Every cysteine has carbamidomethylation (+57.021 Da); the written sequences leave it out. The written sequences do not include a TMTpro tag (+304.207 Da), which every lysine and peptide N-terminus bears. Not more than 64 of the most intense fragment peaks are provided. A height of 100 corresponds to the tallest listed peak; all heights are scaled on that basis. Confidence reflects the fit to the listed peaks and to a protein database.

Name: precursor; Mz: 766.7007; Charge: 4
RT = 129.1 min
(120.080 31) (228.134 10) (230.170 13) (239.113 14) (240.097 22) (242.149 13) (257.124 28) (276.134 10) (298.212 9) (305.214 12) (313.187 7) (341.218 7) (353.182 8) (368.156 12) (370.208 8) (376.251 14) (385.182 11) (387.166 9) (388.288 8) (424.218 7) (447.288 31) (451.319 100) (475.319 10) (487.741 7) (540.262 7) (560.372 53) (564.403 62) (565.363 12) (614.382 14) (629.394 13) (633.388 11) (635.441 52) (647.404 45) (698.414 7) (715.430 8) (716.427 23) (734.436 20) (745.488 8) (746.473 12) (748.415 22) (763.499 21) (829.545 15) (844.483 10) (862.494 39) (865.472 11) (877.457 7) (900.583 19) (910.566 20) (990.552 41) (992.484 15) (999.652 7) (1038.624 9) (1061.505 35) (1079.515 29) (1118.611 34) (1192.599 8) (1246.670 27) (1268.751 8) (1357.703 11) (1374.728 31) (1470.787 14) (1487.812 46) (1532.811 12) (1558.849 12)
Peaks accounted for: 451.319 -> y1, 564.403 -> y2, 560.372 -> b3, 635.441 -> y3, 1487.812 -> b11, 647.404 -> b4, 990.552 -> b7, 862.494 -> b6, 1118.611 -> b8, 1374.728 -> b10, 120.080 -> immonium F, 447.288 -> b2, 257.124 -> int(QQ), 1246.670 -> b9, 716.427 -> b5-18, 763.499 -> y4, 910.566 -> y5, 734.436 -> b5, 1470.787 -> b11-17, 376.251 -> b1, 629.394 -> b4-18, 242.149 -> int(QL), 1558.849 -> b12, 305.214 -> intact tag, 746.473 -> y4-17, 385.182 -> int(QQQ), 1357.703 -> b10-17, 276.134 -> int(QF), 844.483 -> b6-18, 298.212 -> int(LAL), 1038.624 -> y6, 370.208 -> int(QQL), 745.488 -> y4-18, 313.187 -> int(QLA)
Plausible peptides:
1. AALSSQQQQQLALLLQQFQALK	confident, 99%
Mods: only the fixed ones | Formula: C125[13C]14H233N33[15N]4O39 | Error: -0.0 ppm | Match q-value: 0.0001 | Source protein: GRB10-interacting GYF protein 2 (Gigyf2, Q6Y7W8) | Residues: 647-668 | Protein's organism: Mus musculus | Order not fixed by the main ion series: L13-Q16

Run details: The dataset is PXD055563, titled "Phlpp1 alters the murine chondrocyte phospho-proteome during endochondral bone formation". The biological material was derived from Mus musculus. Recorded for this sample: material: chondrocytes; extract: total protein (unenriched); fraction: 11. Peptides were produced with trypsin as the protease. Note that the instrument was Orbitrap Fusion Lumos.